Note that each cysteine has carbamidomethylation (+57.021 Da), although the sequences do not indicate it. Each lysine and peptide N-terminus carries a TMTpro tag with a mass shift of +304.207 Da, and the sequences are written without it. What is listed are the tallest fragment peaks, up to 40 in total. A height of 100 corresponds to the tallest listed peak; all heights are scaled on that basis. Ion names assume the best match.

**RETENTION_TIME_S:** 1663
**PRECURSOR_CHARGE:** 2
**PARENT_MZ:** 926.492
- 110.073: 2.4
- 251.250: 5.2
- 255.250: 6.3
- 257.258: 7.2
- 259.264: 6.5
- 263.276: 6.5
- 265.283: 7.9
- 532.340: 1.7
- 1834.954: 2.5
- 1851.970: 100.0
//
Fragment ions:
532.340 → b2+
1851.970 → precursor+
110.073 → immonium H
Assignment: VQPQHAAEQQQQR
Certainty: weak, 60%
Other contenders: other - weak, 40%
Precursor neutral mass: 1850.969 Da

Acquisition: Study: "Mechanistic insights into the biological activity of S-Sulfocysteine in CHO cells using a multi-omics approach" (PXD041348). The sample comes from Cricetulus griseus. Sample conditions: run type: fraction series; strain: CHO-K1 GS; material: cells; extract: tryptic peptides, high pH reversed-phase fraction; fraction: fraction 2. The digestion used trypsin. For these measurements the instrument was timsTOF Pro.